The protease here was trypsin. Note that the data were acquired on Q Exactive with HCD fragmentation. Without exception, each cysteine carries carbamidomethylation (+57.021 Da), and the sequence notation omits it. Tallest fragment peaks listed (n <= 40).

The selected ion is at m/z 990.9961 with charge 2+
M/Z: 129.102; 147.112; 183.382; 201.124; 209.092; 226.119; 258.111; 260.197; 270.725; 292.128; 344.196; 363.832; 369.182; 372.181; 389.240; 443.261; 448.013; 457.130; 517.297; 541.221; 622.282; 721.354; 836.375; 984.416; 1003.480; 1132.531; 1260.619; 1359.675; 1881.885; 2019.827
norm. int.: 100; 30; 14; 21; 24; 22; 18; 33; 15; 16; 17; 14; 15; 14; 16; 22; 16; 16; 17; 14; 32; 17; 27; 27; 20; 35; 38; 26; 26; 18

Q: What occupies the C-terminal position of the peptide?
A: K, that is, lysine.

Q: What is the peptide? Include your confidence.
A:
* KNTYDVKEEDIEQELK (prob. 0.99)

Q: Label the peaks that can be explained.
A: 147.112 -> y1; 260.197 -> y2; 389.240 -> y3; 517.297 -> y4; 1003.480 -> y8; 1132.531 -> y9; 1260.619 -> y10; 1359.675 -> y11; 344.196 -> b3; 622.282 -> b5; 721.354 -> b6; 129.102 -> y1-18; 226.119 -> b2-17

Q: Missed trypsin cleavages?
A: Cleavage was missed after K1 and K7, for a total of 2.

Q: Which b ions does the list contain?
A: b3, b5 and b6.

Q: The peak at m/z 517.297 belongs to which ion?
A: That peak, m/z 517.297, is y4: the last 4 residues (QELK), charge 1+.